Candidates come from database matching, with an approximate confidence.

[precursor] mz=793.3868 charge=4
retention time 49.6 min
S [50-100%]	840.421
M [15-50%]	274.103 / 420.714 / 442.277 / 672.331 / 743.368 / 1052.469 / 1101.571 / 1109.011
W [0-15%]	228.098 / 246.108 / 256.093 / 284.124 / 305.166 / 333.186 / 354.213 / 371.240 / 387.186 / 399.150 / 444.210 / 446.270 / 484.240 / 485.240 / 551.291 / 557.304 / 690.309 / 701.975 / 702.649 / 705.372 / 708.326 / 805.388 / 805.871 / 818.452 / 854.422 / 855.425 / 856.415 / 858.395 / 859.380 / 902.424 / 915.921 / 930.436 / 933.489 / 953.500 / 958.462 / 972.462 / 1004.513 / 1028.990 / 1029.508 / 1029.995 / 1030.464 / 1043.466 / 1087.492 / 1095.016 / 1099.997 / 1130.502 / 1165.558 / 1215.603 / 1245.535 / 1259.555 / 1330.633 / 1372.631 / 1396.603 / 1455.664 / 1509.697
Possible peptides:
  SELGYTLHGDDK[Carboxymethyl]VHSYEDIIPADDAPVR [0.35]
Measured neutral mass: 3169.518 Da
Identified fragments:
284.124  int PAD
354.213  y3-NH3
371.240  y3
387.186  b4
399.150  int PADD
420.714  y8 2+
442.277  y4
557.304  y5
672.331  y6
743.368  y7
805.871  b14 2+
840.421  y8
953.500  y9
958.462  b9
1455.664  b13-H2O

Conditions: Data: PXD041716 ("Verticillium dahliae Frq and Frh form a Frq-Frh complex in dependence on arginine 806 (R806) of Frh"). Species: Verticillium dahliae JR2. The proteins had been digested by trypsin. Spectra from Q Exactive HF, fragmentation method HCD.